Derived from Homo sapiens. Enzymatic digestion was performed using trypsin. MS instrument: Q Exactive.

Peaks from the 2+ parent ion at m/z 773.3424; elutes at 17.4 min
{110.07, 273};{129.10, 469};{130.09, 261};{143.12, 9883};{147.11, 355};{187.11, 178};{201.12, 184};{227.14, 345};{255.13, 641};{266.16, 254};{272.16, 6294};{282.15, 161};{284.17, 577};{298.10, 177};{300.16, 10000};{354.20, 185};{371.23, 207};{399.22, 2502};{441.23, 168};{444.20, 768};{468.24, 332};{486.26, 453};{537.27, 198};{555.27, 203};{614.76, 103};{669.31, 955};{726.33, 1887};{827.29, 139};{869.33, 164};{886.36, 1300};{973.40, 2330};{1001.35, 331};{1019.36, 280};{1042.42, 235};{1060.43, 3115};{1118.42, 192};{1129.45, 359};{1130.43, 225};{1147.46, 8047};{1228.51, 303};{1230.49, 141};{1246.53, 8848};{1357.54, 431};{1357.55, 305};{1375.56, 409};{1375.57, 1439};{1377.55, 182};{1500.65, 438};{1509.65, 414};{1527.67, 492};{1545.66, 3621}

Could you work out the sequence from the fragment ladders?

Neutral precursor mass: 1544.670 Da, from m/z 773.3424 at charge 2+.

Series: y; read from: C-terminus; start: water plus a proton (19.018):
y1 147.11: +128.09 = K
y2 284.17: +137.06 = H
y3 444.20: +160.03 = C(+57.02)
y5 669.31: +225.11 = a gap, perhaps P + Q
y6 726.33: +57.02 = G
y7 886.36: +160.03 = C(+57.02)
y8 973.40: +87.04 = S
y9 1060.43: +87.03 = S
y10 1147.46: +87.03 = S
y11 1246.53: +99.07 = V
y12 1375.57: +129.04 = E
Remaining mass between the last y ion and MH+: 170.11 = L/I with the terminal +57.02

From a start of one proton (1.007), the b ions read from the N-terminal end:
b2 300.16: +299.15 = a gap, perhaps L/I + W
b3 399.22: +99.06 = V
b4 486.26: +87.04 = S

That gives [Carbamidomethyl]-LEVSSSC[Carbamidomethyl]G[225.11 Da]C[Carbamidomethyl]HK; these steps do not settle the rest. Any L could be I.

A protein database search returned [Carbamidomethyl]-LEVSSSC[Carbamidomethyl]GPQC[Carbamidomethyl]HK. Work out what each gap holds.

- PQ: calculated 225.111, observed 225.11
The peptide's calculated mass is 1544.671 Da.

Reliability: high, 85%
Peak annotations: imm(H) (110.07), y(1)-H2O (129.10), y(1)-NH3 (130.09), a(1) (143.12), y(1) (147.11), internal-VS (187.11), y(2)-H2O (266.16), a(2) (272.16), b(2)-H2O (282.15), y(2) (284.17), internal-C[Carbamidomethyl]H (298.10), b(2) (300.16), a(3) (371.23), b(3) (399.22), y(3) (444.20), b(4)-H2O (468.24), b(4) (486.26), b(5)-H2O (555.27), y(11)-H2O++ (614.76), y(5) (669.31), y(6) (726.33), y(7) (886.36), y(8) (973.40), y(9)-H2O (1042.42), y(9) (1060.43), y(10)-H2O (1129.45), y(10)-NH3 (1130.43), y(10) (1147.46), y(11)-H2O (1228.51), y(11) (1246.53), y(12) (1375.57)